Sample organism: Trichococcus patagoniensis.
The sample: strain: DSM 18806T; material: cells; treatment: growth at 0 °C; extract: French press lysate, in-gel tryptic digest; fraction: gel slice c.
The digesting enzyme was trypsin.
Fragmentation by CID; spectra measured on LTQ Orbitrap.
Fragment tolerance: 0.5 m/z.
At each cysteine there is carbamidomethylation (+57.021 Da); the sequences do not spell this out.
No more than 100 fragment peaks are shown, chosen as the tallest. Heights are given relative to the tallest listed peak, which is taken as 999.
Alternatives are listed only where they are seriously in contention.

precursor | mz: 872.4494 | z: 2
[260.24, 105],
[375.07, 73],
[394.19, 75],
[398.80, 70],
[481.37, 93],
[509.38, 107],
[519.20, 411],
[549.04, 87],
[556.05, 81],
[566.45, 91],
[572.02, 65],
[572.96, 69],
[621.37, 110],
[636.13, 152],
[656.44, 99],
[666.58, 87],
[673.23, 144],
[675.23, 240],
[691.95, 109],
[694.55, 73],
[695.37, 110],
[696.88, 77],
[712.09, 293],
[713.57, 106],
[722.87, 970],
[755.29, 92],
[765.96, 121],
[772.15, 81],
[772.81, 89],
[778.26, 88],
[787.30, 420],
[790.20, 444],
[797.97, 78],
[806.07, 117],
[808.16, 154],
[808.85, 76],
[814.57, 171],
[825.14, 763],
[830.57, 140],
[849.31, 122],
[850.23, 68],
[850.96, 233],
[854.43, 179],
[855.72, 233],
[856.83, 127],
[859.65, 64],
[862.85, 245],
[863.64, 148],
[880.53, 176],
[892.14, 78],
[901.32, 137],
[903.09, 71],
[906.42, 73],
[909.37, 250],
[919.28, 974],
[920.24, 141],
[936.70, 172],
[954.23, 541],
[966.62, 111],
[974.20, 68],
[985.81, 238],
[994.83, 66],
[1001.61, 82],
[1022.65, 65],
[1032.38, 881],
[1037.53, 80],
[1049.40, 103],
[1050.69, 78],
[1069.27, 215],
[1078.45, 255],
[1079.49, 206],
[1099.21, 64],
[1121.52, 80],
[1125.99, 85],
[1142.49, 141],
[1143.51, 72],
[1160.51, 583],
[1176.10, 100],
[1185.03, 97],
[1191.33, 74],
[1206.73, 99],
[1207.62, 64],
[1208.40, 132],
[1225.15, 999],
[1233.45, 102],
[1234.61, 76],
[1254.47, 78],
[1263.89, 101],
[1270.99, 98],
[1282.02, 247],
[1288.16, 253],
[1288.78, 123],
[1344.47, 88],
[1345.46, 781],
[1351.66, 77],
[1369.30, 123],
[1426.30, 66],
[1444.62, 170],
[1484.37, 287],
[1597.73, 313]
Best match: GIEVGQQIES(fo)GVGSDIK
Conf.: 90%
Mods: formylation on S10
Elemental formula: C73H122N20O29
Monoisotopic mass: 1742.8687 Da
Error: +8.9 ppm
Explained intensity: 57%
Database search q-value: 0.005
Protein match: Large ribosomal subunit protein uL2 (rplB, A0A2T5IPC1)
Location: 109-125
Organism: Trichococcus patagoniensis
Identified fragments: [(260.24, "y2"), (375.07, "y3"), (519.20, "y5"), (675.23, "y7"), (790.20, "y8"), (919.28, "y9"), (1032.38, "y10"), (1160.51, "y11"), (1345.46, "y13"), (673.23, "y13²⁺"), (1444.62, "y14"), (722.87, "y14²⁺"), (787.30, "y15²⁺"), (398.80, "b4"), (712.09, "b7"), (825.14, "b8"), (954.23, "b9"), (1069.27, "b10"), (1225.15, "b12"), (1369.30, "b14"), (1484.37, "b15"), (1597.73, "b16"), (772.15, "y8-H2O"), (901.32, "y9-H2O"), (808.16, "b8-NH3"), (1208.40, "b12-NH3"), (1351.66, "b14-H2O"), (556.05, "a6"), (1254.47, "a13"), (920.24, "y9 isotope")]